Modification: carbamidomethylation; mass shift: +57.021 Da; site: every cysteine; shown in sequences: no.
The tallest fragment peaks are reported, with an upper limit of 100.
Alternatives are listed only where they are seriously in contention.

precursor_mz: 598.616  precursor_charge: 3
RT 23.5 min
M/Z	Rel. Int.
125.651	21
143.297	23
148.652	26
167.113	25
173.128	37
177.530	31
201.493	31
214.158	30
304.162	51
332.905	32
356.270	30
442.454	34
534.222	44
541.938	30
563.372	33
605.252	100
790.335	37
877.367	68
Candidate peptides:
- LSAMKSAVESGQADDER (good, 90%)
Mods: none
Chemical formula: C71H120N22O30S
Intensity explained: 49%
Backbone bonds with an ion: 5 of 16
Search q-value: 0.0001
From protein: Immunoglobulin-binding protein 1 (IGBP1, P78318)
Species: Homo sapiens
Measured neutral mass: 1792.826 Da
Residues the ladder does not order: L1-E9, G11-Q12, E16-R17
Labelled peaks: 173.13 a2 | 304.16 y2 | 534.22 y4 | 605.25 y5 | 790.34 y7 | 877.37 y8

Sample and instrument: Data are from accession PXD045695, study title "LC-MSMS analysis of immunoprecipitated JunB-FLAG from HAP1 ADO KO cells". Sample from Homo sapiens. Conditions of this sample: strain: HAP1; material: cells; genotype: ADO knockout, transfected with JUNB-FLAG plasmid; health: chronic myelogenous leukemia derived cell line; treatment: non-targeting control siRNA; dose: 25 nM siRNA; medium: IMDM; extract: JUNB-FLAG immunoprecipitation (Flag-Trap), Arg-C digest. Data were collected with HCD fragmentation on Orbitrap Eclipse.